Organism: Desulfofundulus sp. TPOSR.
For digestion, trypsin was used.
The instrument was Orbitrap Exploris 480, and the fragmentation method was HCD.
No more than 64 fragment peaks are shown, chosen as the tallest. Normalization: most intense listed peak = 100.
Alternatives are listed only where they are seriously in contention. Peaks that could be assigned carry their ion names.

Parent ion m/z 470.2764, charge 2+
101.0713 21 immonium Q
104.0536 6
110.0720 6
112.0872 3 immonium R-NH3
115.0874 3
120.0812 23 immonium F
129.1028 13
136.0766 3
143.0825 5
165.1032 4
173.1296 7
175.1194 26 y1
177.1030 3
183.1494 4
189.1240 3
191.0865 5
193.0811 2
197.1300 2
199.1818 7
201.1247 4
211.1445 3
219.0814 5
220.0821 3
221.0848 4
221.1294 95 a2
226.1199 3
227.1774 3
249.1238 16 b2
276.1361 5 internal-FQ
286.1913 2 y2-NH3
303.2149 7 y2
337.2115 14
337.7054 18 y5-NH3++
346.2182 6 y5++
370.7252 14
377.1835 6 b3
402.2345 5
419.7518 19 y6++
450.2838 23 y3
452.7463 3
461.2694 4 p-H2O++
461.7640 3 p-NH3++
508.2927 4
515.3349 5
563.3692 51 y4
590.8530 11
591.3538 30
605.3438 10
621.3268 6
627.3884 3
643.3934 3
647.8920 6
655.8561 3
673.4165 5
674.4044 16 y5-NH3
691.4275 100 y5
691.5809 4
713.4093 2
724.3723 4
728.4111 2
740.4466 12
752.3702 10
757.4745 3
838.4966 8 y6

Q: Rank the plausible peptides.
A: TFQLFKR
Estimated confidence: 99%
Also possible: -

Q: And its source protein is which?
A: ATP phosphoribosyltransferase (hisG, A0A6N7ITV0, Desulfofundulus thermobenzoicus), residues 16 to 22.

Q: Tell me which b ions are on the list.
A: b2 and b3.

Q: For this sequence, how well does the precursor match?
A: Theoretical m/z = 470.2742, thus error = +4.7 ppm.

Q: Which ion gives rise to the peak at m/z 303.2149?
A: Ion: y2. m/z: 303.2149. Corresponds to the last 2 residues (KR), charge 1+.